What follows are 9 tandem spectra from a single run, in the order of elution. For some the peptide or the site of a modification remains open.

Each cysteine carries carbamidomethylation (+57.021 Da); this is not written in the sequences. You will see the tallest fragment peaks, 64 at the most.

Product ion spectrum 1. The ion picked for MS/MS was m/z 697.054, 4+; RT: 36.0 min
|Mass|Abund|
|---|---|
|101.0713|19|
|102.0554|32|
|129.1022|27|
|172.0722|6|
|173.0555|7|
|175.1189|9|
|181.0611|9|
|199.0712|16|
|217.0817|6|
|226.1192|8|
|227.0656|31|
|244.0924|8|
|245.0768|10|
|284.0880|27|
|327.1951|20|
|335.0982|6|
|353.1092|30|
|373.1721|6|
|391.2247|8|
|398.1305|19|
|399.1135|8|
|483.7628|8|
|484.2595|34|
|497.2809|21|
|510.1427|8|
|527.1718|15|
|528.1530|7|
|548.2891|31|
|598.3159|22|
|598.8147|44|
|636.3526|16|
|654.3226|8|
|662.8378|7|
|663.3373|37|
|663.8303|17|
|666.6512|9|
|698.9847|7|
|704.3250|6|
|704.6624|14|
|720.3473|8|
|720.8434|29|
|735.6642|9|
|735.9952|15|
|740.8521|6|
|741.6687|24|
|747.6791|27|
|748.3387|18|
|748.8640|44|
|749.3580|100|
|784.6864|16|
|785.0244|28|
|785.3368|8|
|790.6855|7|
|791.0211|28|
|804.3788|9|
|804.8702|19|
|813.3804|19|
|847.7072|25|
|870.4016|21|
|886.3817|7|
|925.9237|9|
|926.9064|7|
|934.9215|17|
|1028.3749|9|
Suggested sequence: EDGNEEDKENQGDETQGQ(+0.98)QPPQRR
Certainty: low
Alternatives: EDGNEEDKENQGDETQ(+0.98)GQQPPQRR - very low; EDGNEEDKENQ(+0.98)GDETQGQQPPQRR - very low; EDGNEEDKENQGDETQGQQ(+0.98)PPQRR - very low
The site of the modification is ambiguous.
Annotated peaks for the first candidate: 175.1189 (y1) | 327.1951 (y5++) | 391.2247 (y6++) | 484.2595 (y8++) | 548.2891 (y9++) | 598.8147 (y10++) | 663.3373 (y11++) | 720.8434 (y12++) | 749.3580 (y13++) | 813.3804 (y14++) | 870.4016 (y15++) | 934.9215 (y16++) | 704.6624 (y18+++) | 747.6791 (y19+++) | 790.6855 (y20+++) | 847.7072 (y22+++) | 245.0768 (b2) | 636.3526 (y5-NH3) | 654.3226 (y11-H2O++) | 740.8521 (y13-NH3++) | 804.3788 (y14-H2O++) | 804.8702 (y14-NH3++) | 925.9237 (y16-H2O++) | 227.0656 (b2-H2O) | 284.0880 (b3-H2O) | 398.1305 (b4-H2O) | 399.1135 (b4-NH3) | 527.1718 (b5-H2O) | 528.1530 (b5-NH3) | 1028.3749 (b9-H2O) | 102.0554 (a1) | 217.0817 (a2) | 172.0722 (internal GN) | 173.0555 (internal DG) | 226.1192 (internal QP) | 244.0924 (internal NE) | 373.1721 (internal EDK) | 101.0713 (imm Q)

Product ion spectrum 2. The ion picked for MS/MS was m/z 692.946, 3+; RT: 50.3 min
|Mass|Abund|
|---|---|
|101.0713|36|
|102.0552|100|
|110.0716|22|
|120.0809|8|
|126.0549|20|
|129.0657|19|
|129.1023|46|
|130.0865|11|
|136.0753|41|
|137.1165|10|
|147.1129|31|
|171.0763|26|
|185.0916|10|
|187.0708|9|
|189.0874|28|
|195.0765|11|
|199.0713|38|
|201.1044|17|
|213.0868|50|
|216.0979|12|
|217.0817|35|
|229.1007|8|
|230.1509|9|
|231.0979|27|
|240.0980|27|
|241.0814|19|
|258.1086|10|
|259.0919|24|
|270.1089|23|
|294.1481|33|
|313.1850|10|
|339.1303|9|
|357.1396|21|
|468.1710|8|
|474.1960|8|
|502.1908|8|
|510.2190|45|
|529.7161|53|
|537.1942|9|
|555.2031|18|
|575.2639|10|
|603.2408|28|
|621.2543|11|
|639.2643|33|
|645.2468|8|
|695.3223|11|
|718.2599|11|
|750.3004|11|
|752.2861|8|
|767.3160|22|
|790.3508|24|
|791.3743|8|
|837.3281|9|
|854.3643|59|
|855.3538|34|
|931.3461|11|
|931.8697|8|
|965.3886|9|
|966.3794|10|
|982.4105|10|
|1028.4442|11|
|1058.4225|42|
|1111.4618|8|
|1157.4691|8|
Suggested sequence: ESPDGSYTEEQSQESEM(+15.99)K
Certainty: very high
Annotated peaks: 147.1129 (y1) | 294.1481 (y2) | 510.2190 (y4) | 639.2643 (y5) | 767.3160 (y6) | 854.3643 (y7) | 982.4105 (y8) | 1111.4618 (y9) | 217.0817 (b2) | 837.3281 (b8) | 966.3794 (b9) | 129.1023 (y1-H2O) | 130.0865 (y1-NH3) | 230.1509 (y2-CH4SO) | 575.2639 (y5-CH4SO) | 621.2543 (y5-H2O) | 750.3004 (y6-NH3) | 965.3886 (y8-NH3) | 199.0713 (b2-H2O) | 468.1710 (b5-H2O) | 555.2031 (b6-H2O) | 718.2599 (b7-H2O) | 102.0552 (a1) | 189.0874 (a2) | 185.0916 (internal SP) | 213.0868 (internal PD) | 216.0979 (internal QS) | 231.0979 (internal TE) | 240.0980 (internal EQ-H2O) | 241.0814 (internal EE-H2O) | 258.1086 (internal EQ) | 259.0919 (internal EE) | 270.1089 (internal PDG) | 357.1396 (internal SPDG) | 101.0713 (imm Q) | 136.0753 (imm Y)

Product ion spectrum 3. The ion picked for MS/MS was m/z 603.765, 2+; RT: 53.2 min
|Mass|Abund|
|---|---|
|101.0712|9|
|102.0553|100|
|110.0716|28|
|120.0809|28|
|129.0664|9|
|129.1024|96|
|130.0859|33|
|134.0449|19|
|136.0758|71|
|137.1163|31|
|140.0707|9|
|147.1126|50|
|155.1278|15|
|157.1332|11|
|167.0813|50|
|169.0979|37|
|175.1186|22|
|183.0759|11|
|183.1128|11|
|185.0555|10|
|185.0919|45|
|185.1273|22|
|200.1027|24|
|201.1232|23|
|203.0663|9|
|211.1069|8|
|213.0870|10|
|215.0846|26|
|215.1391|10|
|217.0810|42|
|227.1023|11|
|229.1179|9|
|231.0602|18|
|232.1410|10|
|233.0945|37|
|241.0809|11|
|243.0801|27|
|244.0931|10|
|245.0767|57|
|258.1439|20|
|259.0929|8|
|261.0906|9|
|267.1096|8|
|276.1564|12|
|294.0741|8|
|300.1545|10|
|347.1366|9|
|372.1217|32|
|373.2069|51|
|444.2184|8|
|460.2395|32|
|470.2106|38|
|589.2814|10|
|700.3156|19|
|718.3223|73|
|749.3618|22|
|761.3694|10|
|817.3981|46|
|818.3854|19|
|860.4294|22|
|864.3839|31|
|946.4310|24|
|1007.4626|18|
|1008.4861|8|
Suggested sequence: EMEVEESPEK
Certainty: very high
Annotated peaks: 147.1126 (y1) | 276.1564 (y2) | 373.2069 (y3) | 460.2395 (y4) | 589.2814 (y5) | 718.3223 (y6) | 817.3981 (y7) | 946.4310 (y8) | 261.0906 (b2) | 129.1024 (y1-H2O) | 130.0859 (y1-NH3) | 258.1439 (y2-H2O) | 700.3156 (y6-H2O) | 243.0801 (b2-H2O) | 372.1217 (b3-H2O) | 102.0553 (a1) | 233.0945 (a2)

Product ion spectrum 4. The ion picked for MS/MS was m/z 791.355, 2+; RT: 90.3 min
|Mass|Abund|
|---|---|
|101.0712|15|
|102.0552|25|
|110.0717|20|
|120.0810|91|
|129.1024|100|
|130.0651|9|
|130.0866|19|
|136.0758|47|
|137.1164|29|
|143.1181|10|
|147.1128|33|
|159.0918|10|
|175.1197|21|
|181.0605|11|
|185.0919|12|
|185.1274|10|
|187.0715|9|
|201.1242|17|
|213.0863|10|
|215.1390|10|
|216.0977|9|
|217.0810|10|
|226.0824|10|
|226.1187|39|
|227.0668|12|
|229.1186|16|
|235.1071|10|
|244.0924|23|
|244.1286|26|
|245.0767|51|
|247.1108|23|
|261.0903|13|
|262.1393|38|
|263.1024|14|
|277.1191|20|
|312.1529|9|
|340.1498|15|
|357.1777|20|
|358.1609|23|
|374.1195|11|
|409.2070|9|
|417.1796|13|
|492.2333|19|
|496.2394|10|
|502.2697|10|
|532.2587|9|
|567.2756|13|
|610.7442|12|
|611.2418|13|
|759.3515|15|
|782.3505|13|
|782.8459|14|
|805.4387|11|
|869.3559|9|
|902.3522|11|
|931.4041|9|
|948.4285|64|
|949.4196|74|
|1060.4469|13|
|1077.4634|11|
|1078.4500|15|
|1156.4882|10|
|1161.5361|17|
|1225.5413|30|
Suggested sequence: QDLFEPSSAN(+0.98)TEDK
Certainty: high
Annotated peaks: 147.1128 (y1) | 262.1393 (y2) | 492.2333 (y4) | 949.4196 (y9) | 1078.4500 (y10) | 1225.5413 (y11) | 244.0924 (b2) | 357.1777 (b3) | 129.1024 (y1-H2O) | 130.0866 (y1-NH3) | 244.1286 (y2-H2O) | 931.4041 (y9-H2O) | 1060.4469 (y10-H2O) | 226.0824 (b2-H2O) | 227.0668 (b2-NH3) | 340.1498 (b3-NH3) | 101.0712 (a1) | 216.0977 (a2) | 782.3505 (precursor-H2O++) | 782.8459 (precursor-NH3++) | 102.0552 (imm E) | 120.0810 (imm F)

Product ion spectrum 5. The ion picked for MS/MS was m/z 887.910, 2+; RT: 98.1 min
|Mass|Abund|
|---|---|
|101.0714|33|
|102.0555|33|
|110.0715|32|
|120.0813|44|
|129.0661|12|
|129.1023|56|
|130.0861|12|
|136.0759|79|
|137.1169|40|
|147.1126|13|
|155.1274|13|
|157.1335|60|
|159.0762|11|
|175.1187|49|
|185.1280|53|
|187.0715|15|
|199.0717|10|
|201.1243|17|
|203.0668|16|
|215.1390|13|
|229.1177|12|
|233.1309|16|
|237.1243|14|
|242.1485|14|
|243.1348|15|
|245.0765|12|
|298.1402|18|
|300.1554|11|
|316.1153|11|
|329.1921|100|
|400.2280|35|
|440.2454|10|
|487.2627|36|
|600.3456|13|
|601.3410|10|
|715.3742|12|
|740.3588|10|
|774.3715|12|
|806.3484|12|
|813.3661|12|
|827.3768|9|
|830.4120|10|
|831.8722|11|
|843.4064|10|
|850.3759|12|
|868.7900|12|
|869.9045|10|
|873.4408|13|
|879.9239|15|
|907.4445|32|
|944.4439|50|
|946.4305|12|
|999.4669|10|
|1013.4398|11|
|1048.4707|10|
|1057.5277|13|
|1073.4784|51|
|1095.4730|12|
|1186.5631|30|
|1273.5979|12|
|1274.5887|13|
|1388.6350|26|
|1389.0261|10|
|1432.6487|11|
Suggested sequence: ALDSN(+0.98)SLENDDLSAPGR
Certainty: very high
Annotated peaks: 175.1187 (y1) | 329.1921 (y3) | 400.2280 (y4) | 487.2627 (y5) | 600.3456 (y6) | 715.3742 (y7) | 944.4439 (y9) | 1073.4784 (y10) | 1186.5631 (y11) | 1273.5979 (y12) | 1388.6350 (y13) | 185.1280 (b2) | 300.1554 (b3) | 813.3661 (b8-H2O) | 157.1335 (a2) | 159.0762 (internal SA) | 201.1243 (internal SL) | 203.0668 (internal DS) | 215.1390 (internal LE-CO) | 229.1177 (internal LD) | 243.1348 (internal LE) | 102.0555 (imm E)

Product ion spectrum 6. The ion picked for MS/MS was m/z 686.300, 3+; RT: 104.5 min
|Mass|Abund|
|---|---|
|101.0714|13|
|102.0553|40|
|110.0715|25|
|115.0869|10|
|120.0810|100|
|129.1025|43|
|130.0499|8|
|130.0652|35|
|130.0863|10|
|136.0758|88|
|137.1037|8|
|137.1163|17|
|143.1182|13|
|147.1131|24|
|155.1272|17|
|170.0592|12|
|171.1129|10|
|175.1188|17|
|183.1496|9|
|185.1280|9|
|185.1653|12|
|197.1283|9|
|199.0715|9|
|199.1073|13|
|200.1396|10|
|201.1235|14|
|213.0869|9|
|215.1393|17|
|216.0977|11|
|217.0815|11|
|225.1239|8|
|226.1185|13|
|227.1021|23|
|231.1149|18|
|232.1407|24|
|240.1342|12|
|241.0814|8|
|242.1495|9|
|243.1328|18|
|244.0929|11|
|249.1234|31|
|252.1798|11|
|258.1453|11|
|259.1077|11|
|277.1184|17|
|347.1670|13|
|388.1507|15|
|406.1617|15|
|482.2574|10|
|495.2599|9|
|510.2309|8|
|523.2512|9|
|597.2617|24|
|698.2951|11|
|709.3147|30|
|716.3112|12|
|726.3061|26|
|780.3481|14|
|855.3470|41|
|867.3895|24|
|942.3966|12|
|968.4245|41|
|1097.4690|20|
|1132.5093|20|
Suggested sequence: EKEDDVPQ(+0.98)FTSAGENFDK
Certainty: high
Alternatives: EKEDDVPQFTSAGENFDK selected as M+1 - very low
A deamidated peptide is hard to tell from a heavier isotope of the unmodified one.
Annotated peaks for the first candidate: 147.1131 (y1) | 523.2512 (y4) | 709.3147 (y6) | 780.3481 (y7) | 867.3895 (y8) | 968.4245 (y9) | 258.1453 (b2) | 716.3112 (b6) | 942.3966 (b8) | 129.1025 (y1-H2O) | 130.0863 (y1-NH3) | 240.1342 (b2-H2O) | 698.2951 (b6-H2O) | 102.0553 (a1) | 216.0977 (internal SAG) | 120.0810 (imm F)

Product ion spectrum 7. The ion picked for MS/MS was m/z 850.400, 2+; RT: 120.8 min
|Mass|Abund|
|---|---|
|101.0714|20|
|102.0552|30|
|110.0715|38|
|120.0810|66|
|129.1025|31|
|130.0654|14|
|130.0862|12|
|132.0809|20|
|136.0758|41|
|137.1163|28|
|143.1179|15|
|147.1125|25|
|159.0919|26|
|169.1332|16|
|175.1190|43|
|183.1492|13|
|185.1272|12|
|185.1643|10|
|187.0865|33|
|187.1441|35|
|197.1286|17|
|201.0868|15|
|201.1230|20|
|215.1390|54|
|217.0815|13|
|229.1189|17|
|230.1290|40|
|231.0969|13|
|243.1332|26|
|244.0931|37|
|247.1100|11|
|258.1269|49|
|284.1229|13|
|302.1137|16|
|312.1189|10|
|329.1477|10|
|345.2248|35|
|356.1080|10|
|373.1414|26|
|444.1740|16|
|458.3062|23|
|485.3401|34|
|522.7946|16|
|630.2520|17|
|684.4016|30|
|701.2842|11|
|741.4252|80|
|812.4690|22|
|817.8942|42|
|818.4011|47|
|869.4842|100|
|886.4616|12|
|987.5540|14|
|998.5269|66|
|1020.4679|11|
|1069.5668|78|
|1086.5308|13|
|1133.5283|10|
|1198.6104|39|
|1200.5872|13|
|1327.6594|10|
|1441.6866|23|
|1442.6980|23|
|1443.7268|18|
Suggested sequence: AWDQEAEGAGPELGLR selected as M+1
Certainty: moderate
Alternatives: AWDQ(+0.98)EAEGAGPELGLR - very low
A deamidated peptide is hard to tell from a heavier isotope of the unmodified one.
Annotated peaks for the first candidate: 175.1190 (y1) | 345.2248 (y3) | 458.3062 (y4) | 684.4016 (y6) | 741.4252 (y7) | 812.4690 (y8) | 869.4842 (y9) | 998.5269 (y10) | 1069.5668 (y11) | 1198.6104 (y12) | 1441.6866 (y14) | 258.1269 (b2) | 630.2520 (b5) | 701.2842 (b6) | 230.1290 (a2) | 284.1229 (internal GPE) | 329.1477 (internal QEA) | 444.1740 (internal DQEA) | 101.0714 (imm Q) | 102.0552 (imm E) | 159.0919 (imm W) | 1442.6980 (y14 M+1)

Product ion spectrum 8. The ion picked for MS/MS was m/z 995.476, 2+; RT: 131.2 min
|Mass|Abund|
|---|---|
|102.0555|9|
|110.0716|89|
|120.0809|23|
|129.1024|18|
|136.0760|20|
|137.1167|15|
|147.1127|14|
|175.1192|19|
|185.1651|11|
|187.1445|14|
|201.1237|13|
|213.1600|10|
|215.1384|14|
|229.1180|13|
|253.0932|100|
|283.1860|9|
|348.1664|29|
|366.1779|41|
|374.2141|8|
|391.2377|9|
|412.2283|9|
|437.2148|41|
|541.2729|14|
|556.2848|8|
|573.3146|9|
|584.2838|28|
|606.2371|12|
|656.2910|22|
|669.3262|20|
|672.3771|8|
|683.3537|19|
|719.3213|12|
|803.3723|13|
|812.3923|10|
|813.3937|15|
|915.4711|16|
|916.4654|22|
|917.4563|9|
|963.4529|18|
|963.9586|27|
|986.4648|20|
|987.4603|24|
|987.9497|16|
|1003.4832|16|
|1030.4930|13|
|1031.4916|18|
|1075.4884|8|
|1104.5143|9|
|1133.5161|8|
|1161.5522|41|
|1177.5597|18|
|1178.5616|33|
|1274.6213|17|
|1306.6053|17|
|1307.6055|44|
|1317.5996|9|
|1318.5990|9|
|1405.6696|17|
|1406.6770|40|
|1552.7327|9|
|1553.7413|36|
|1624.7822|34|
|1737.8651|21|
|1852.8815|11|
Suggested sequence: HDIAFVEFDNEVQAGAAR selected as M+1
Certainty: high
Alternatives: HDIAFVEFDN(+0.98)EVQAGAAR - very low
A deamidated peptide is hard to tell from a heavier isotope of the unmodified one.
Annotated peaks for the first candidate: 175.1192 (y1) | 374.2141 (y4) | 573.3146 (y6) | 672.3771 (y7) | 915.4711 (y9) | 1030.4930 (y10) | 1177.5597 (y11) | 1306.6053 (y12) | 1405.6696 (y13) | 1552.7327 (y14) | 253.0932 (b2) | 366.1779 (b3) | 437.2148 (b4) | 584.2838 (b5) | 683.3537 (b6) | 812.3923 (b7) | 556.2848 (y6-NH3) | 917.4563 (y17-H2O++) | 348.1664 (b3-H2O) | 986.4648 (precursor-NH3++) | 201.1237 (internal DI-CO) | 229.1180 (internal DI) | 102.0555 (imm E) | 110.0716 (imm H) | 120.0809 (imm F) | 813.3937 (b7 M+1) | 1031.4916 (y10 M+1) | 1178.5616 (y11 M+1) | 1307.6055 (y12 M+1) | 1406.6770 (y13 M+1) | 1553.7413 (y14 M+1)

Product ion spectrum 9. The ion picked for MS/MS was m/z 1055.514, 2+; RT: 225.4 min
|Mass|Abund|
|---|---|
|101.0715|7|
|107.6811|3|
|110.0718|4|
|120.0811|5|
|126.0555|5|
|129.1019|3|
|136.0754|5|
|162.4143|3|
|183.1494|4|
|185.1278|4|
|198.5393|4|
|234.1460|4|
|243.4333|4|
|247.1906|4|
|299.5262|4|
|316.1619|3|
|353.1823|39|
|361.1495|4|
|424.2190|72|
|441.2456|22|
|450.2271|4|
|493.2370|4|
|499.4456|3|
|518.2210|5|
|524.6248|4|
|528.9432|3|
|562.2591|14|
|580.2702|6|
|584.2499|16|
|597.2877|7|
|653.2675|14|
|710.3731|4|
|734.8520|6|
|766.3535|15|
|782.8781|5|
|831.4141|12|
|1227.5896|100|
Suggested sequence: (-17.03)-QLQACSLVPGFTDIFSESK
Certainty: high
Annotated peaks: 234.1460 (y2) | 597.2877 (y5) | 710.3731 (y6) | 1227.5896 (y11) | 353.1823 (b3) | 424.2190 (b4) | 584.2499 (b5) | 129.1019 (y1-H2O) | 653.2675 (b6-H2O) | 766.3535 (b7-H2O) | 518.2210 (internal PGFTD) | 101.0715 (imm Q) | 120.0811 (imm F)

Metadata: organism=Homo sapiens. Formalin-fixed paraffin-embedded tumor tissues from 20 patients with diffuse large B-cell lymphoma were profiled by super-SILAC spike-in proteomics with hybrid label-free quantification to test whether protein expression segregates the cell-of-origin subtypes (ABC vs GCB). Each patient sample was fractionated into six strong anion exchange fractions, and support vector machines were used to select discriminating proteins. Recorded for this sample: material: formalin-fixed paraffin-embedded tumor tissue; clinical group: diffuse large B-cell lymphoma; mixed: patient tumor and super-SILAC cell line standard; extract: tryptic peptides, strong anion exchange fractionation. Cleavage enzyme: trypsin. For these spectra the fragmentation method was HCD.